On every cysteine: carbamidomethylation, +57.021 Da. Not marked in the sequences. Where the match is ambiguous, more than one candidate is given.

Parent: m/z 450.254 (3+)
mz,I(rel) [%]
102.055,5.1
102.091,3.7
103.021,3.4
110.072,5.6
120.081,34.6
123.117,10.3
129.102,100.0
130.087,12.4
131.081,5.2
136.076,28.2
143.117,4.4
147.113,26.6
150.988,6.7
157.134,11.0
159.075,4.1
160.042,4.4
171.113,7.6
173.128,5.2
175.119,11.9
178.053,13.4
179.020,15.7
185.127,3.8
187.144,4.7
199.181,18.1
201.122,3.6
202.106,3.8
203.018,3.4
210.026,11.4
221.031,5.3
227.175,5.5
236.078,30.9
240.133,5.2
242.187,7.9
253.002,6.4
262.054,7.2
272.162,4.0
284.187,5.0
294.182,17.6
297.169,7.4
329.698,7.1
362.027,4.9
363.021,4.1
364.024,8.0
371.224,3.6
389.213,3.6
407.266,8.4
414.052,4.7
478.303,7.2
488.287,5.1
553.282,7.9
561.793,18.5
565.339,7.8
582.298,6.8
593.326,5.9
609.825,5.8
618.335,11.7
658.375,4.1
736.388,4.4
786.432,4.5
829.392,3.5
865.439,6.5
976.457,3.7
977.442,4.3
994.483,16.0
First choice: ILKEEGNSALFK
Confidence: 99%
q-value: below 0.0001
Protein: ADP/ATP translocase (Esi_0211_0009, D7FR66)
Observed mass: 1347.740 Da
Stretches of unproven order: E5-N7
Explained peaks: y1 at 147.113, y2 at 294.182, y3 at 407.266, y4 at 478.303, y5 at 565.339, y8 at 865.439, y9 at 994.483, y10++ at 561.793, y11++ at 618.335, b2 at 227.175, y1-H2O at 129.102, y1-NH3 at 130.087, y10-NH3++ at 553.282, y11-NH3++ at 609.825, a2 at 199.181, internal SAL at 272.162, immonium E at 102.055, immonium F at 120.081

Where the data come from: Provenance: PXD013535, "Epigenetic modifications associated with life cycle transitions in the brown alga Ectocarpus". The sample comes from Ectocarpus siliculosus. Histones acid-extracted from isolated nuclei, TCA-precipitated, separated on 14% SDS-PAGE; bands excised and digested with trypsin/LysC (or chymotrypsin, ArgC, elastase); nanoLC-MS/MS on Q Exactive HF-X or TripleTOF 6600, Mascot search. The sample: strain: Ec32; material: histones from isolated nuclei; extract: acid-extracted histones, SDS-PAGE gel band, protease digest. Proteolysis was carried out with trypsin. Spectra from Q Exactive HF-X, fragmentation method HCD.